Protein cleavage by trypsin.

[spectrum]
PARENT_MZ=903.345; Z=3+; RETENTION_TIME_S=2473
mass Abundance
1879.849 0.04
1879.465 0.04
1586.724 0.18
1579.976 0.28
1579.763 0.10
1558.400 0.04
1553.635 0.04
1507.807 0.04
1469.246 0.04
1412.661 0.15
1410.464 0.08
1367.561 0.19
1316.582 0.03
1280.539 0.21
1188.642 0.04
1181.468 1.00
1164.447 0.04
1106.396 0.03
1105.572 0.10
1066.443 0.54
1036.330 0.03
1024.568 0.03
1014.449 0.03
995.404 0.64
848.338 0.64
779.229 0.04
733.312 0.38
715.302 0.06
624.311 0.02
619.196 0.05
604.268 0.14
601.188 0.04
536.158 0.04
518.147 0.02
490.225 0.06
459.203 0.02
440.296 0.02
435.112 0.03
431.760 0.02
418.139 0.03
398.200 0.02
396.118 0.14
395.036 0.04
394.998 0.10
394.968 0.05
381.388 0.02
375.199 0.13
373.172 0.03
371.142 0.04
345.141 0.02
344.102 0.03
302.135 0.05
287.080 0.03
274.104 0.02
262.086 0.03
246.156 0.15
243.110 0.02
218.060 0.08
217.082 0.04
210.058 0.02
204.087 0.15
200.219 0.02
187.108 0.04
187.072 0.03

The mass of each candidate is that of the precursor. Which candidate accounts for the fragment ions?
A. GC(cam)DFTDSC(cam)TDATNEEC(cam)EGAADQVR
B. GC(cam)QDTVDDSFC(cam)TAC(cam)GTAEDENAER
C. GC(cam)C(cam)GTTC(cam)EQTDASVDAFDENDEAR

GC(cam)C(cam)GTTC(cam)EQTDASVDAFDENDEAR, listed as C.

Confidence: secure
Peak labels:
mz,ion
187.072,internal DA
187.108,internal SV
217.082,internal TD
218.060,b(2)
246.156,y(2)
262.086,internal TC(cam)
274.104,internal DAS
302.135,internal SVD
345.141,internal QTD
373.172,internal DASV
375.199,y(3)
418.139,internal C(cam)EQ
435.112,b(4)
490.225,y(4)
518.147,b(5)-H2O
536.158,b(5)
604.268,y(5)
619.196,b(6)-H2O
715.302,y(6)-H2O
733.312,y(6)
779.229,b(7)-H2O
848.338,y(7)
995.404,y(8)
1036.330,b(9)-H2O
1066.443,y(9)
1164.447,y(10)-NH3
1181.468,y(10)
1280.539,y(11)
1367.561,y(12)
1410.464,b(13)-H2O
1553.635,y(14)